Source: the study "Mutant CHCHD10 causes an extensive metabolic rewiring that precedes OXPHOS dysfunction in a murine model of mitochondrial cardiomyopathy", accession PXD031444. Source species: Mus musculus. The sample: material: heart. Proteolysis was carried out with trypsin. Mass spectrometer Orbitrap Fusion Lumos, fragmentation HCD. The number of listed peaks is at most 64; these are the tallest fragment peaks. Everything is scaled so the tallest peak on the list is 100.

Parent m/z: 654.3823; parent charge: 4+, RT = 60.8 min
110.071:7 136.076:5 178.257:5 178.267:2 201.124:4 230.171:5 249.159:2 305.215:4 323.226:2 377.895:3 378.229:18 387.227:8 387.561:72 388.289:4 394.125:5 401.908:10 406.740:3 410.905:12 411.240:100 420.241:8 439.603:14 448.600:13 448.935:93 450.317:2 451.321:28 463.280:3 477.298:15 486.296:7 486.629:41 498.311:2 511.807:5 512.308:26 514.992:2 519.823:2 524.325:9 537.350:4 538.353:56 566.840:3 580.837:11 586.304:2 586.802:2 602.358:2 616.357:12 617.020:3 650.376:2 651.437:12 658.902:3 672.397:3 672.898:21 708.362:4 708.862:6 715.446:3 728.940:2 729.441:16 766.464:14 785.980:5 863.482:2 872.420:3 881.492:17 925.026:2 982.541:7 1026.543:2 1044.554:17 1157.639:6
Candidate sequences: {"[TMTpro]-DNGK[TMTpro]HALIIYDDLSK[TMTpro]": 0.99}
Modified residues: a TMTpro tag on the N-terminus, a TMTpro tag on K4 and a TMTpro tag on K15
Elemental formula: C99[13C]21H195N23[15N]6O34
Theoretical neutral mass: 2613.4948 Da
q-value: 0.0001
Species: Mus musculus
Observed mass: 2613.500 Da
Labelled peaks: b6³⁺ at 411.240; b7³⁺ at 448.935; b5³⁺ at 387.561; y2 at 538.353; b8³⁺ at 486.629; y1 at 451.321; b4²⁺ at 512.308; b7²⁺ at 672.898; y5 at 881.492; y6 at 1044.554; b8²⁺ at 729.441; y4 at 766.464; b6²⁺ at 616.357; y3 at 651.437; b5²⁺ at 580.837; b9³⁺ at 524.325; b1 at 420.241; b12²⁺ at 982.541; Imm-H at 110.071; y7 at 1157.639; Imm-Y at 136.076; internal-YDD at 394.125; b9²⁺ at 785.980; whole tag at 305.215; internal-LS at 201.124; b11³⁺ at 617.020; y5-H2O at 863.482; b11²⁺ at 925.026; y6-H2O at 1026.543